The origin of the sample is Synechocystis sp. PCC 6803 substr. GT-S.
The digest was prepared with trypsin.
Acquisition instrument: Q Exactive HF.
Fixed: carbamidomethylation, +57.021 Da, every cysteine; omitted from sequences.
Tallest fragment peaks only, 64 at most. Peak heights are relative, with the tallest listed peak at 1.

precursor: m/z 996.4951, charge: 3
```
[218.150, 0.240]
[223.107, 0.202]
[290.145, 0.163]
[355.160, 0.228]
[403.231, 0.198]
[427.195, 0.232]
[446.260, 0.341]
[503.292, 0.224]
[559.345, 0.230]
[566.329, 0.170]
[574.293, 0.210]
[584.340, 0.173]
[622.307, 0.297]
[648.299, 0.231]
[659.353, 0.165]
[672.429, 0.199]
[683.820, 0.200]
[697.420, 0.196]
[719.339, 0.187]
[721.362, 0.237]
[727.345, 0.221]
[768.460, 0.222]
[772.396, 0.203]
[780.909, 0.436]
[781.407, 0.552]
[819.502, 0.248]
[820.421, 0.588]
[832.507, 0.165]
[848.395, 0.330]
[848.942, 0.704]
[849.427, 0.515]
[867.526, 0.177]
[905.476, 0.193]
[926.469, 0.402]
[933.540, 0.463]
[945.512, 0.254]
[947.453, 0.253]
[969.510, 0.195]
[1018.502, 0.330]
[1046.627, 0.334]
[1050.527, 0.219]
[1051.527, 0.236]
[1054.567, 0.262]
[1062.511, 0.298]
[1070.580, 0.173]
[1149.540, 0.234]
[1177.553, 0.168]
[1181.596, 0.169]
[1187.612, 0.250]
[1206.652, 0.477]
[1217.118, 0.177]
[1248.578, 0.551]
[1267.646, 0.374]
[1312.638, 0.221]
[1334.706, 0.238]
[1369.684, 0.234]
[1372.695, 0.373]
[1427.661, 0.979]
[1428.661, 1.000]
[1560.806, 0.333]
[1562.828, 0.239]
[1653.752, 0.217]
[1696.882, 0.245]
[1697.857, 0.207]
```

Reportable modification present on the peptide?
Negative.

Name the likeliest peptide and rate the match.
{"YSGFTTLRPSAMDPEQCLNFLLDIAK": "99%"}

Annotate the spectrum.
218.150 = y2+, 446.260 = y4+, 559.345 = y5+, 672.429 = y6+, 819.502 = y7+, 933.540 = y8+, 1046.627 = y9+, 1206.652 = y10+, 1334.706 = y11+, 1560.806 = y13+, 780.909 = y13++, 926.469 = b8+, 1181.596 = b11+, 1312.638 = b12+, 1427.661 = b13+, 1653.752 = b15+, 659.353 = y11-NH3++, 772.396 = y13-NH3++, 223.107 = a2+, 355.160 = PEQ internal, 781.407 = y13++ M+1, 1428.661 = b13+ M+1

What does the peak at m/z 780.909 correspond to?
m/z 780.909 is identified as y13++, representing the last 13 residues (PEQCLNFLLDIAK), charge 2+.

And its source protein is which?
Activator of photopigment and puc expression (slr1694, P74295), residues 113 to 138.

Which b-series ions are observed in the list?
b8, b11, b12, b13 and b15.

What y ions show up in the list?
y2, y4, y5, y6, y7, y8, y9, y10, y11 and y13.